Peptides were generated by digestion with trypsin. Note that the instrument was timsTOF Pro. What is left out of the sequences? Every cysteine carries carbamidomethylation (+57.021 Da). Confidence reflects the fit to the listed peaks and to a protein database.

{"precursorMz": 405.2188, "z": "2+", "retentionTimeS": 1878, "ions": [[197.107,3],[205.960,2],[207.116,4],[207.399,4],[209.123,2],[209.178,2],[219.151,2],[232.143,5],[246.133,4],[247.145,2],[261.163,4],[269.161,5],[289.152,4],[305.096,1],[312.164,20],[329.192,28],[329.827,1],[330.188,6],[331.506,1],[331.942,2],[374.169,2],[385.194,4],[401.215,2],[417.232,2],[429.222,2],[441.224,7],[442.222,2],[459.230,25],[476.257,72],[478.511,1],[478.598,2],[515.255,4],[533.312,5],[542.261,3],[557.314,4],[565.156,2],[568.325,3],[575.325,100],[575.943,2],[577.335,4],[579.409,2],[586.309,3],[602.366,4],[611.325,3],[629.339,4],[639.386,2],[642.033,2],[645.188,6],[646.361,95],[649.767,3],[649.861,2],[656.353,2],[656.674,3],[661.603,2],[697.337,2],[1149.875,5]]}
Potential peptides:
* YAVFPGR [0.99]
Mods: none; Theoretical neutral mass: 808.4232 Da; Error: -0.2 ppm; Bond coverage: 4 of 6; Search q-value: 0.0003; Measured neutral mass: 808.423 Da
Fragment ions:
312.164	y3-NH3
329.192	y3
401.215	internal VFPG
459.230	y4-NH3
476.257	y4
575.325	y5
629.339	y6-NH3
646.361	y6